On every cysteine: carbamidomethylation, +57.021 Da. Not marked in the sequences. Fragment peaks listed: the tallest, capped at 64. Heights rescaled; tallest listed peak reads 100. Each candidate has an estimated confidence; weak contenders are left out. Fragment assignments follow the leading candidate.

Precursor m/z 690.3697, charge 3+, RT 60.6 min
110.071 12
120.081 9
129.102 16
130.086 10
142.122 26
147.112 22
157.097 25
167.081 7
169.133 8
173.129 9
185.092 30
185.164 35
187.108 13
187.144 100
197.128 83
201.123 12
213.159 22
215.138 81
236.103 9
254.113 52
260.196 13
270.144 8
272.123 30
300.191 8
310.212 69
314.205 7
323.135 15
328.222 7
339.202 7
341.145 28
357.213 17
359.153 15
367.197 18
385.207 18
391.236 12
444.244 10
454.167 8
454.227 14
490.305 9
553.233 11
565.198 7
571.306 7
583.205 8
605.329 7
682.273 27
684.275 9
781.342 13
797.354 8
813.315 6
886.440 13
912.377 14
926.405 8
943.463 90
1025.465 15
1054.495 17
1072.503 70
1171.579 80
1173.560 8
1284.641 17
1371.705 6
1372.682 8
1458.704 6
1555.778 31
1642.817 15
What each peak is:
* 187.144 = a2
* 943.463 = y9
* 197.128 = b2-H2O
* 215.138 = b2
* 1171.579 = y11
* 1072.503 = y10
* 310.212 = b3-H2O
* 254.113 = int(SPS-H2O)
* 185.164 = int(LV-CO)
* 1555.778 = y15
* 272.123 = int(SPS)
* 185.092 = int(SP)
* 157.097 = int(SP-CO)
* 147.112 = y1
* 213.159 = int(LV)
* 385.207 = int(PSSI)
* 1054.495 = y10-H2O
* 1284.641 = y12
* 129.102 = y1-H2O
* 1642.817 = y16
* 359.153 = int(SPSS)
* 260.196 = y2
* 886.440 = y8
* 187.108 = int(VS)
* 391.236 = y3
* 110.071 = H immonium
* 201.123 = int(SI)
* 130.086 = y1-NH3
* 490.305 = y4
* 173.129 = int(SI-CO)
* 300.191 = int(LVS)
* 605.329 = y5
* 167.081 = int(SP-H2O)
* 314.205 = int(TLV)
* 328.222 = b3
* 1458.704 = y14
* 1371.705 = y13
Ranked matches:
1) ITLVSPSSIVEGGSHDVMLK (prob. 0.99)
PTMs: none
Calculated monoisotopic mass: 2068.0874 Da
Bond coverage: 16 of 19
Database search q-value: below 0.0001
Measured neutral mass: 2068.087 Da
Residues the ladder does not order: I1-T2, G13-H15

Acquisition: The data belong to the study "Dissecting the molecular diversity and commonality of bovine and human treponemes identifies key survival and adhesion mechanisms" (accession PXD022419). Proteolytic enzyme: trypsin. The experiment used Q Exactive as its mass spectrometer.